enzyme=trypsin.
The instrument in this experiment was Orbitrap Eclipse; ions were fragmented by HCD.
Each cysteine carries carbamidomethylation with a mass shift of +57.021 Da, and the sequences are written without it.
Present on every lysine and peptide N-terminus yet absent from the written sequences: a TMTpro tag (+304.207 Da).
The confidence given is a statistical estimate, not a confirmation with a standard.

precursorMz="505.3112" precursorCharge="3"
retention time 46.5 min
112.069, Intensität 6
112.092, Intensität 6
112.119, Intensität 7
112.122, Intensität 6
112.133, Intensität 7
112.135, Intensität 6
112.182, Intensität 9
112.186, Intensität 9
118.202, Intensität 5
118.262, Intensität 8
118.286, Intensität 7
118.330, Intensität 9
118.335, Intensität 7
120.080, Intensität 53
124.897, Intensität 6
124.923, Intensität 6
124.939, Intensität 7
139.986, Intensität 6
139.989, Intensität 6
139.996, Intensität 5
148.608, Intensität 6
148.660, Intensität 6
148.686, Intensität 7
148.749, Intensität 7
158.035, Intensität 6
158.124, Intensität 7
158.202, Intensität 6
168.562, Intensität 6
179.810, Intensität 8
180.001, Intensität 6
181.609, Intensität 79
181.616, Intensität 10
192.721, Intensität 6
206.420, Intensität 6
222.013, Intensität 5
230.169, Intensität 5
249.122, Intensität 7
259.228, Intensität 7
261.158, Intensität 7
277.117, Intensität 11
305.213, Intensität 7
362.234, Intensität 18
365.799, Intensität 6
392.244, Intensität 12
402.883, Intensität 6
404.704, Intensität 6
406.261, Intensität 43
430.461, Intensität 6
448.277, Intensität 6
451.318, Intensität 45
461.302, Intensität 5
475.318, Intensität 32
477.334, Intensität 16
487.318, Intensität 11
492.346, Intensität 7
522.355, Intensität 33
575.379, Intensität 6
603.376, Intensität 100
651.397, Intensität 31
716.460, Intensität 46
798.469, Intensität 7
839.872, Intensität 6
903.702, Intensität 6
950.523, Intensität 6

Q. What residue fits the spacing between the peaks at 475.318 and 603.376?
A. The peaks are 128.058 apart, matching glutamine (Q) with residue mass 128.059.

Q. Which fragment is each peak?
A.
| m/z | ion |
|---|---|
| 451.32 | y1 |
| 522.36 | y2 |
| 651.40 | y3 |
| 798.47 | y4 |
| 362.23 | b1 |
| 475.32 | b2 |
| 603.38 | b3 |
| 716.46 | b4 |
| 575.38 | a3 |
| 249.12 | internal FE-CO |
| 261.16 | internal LF |
| 277.12 | internal FE |
| 120.08 | imm F |
| 305.21 | whole tag |

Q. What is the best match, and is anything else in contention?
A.
1) GLQLFEAK (confidence 0.99)

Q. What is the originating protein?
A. Pleckstrin homology-like domain family A member 3 (PHLDA3, Q9Y5J5), residues 37 to 44.

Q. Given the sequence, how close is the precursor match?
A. m/z calculated: 505.3126. Resulting error: -2.9 ppm.

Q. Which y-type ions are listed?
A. y1, y2, y3 and y4.

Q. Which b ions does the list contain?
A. b1, b2, b3 and b4.